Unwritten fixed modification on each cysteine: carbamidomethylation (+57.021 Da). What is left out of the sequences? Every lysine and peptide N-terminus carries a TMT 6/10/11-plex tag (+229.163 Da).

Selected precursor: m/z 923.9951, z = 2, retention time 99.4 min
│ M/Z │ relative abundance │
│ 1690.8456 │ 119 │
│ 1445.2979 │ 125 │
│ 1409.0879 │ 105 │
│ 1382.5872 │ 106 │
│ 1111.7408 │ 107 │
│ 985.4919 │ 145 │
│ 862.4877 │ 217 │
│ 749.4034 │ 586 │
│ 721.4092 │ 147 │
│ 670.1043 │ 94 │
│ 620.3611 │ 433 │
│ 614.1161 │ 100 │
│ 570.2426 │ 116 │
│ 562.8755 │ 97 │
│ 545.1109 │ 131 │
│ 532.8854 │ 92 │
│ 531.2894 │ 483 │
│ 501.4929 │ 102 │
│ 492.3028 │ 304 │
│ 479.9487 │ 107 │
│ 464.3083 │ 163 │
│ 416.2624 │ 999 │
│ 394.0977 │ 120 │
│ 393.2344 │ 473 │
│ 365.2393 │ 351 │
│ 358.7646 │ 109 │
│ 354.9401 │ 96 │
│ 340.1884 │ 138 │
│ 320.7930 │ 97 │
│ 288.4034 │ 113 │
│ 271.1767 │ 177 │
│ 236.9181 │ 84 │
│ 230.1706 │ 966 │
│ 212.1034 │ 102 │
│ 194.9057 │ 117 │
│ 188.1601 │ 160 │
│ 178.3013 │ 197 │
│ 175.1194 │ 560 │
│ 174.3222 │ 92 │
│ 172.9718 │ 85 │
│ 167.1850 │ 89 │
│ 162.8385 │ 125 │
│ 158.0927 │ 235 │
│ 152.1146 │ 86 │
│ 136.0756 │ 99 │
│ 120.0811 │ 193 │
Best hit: YVQELPLEDDGALR [99%]
PTMs: only the fixed ones
Monoisotopic mass: 1845.9675 Da
Intensity explained: 68%
Bonds covered: 8 of 13
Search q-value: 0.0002
Protein's organism: Mus musculus
Precursor neutral mass: 1845.976 Da
Order not shown by the fragments: P6-D9, G11-L13
Fragment ions:
y1	175.12
y4	416.26
y5	531.29
y9	985.49
b1	393.23
b2	492.30
b3	620.36
b4	749.40
b5	862.49
y1-NH3	158.09
y2-NH3	271.18
a1	365.24
a2	464.31
a4	721.41
internal-ELP	340.19
internal-PLEDD	570.24
immonium Y	136.08
tag ion	230.17

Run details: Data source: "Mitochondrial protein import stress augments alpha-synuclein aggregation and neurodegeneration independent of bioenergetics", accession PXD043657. Organism: Mus musculus. For digestion, trypsin was used. MS/MS acquired on Orbitrap Fusion Lumos.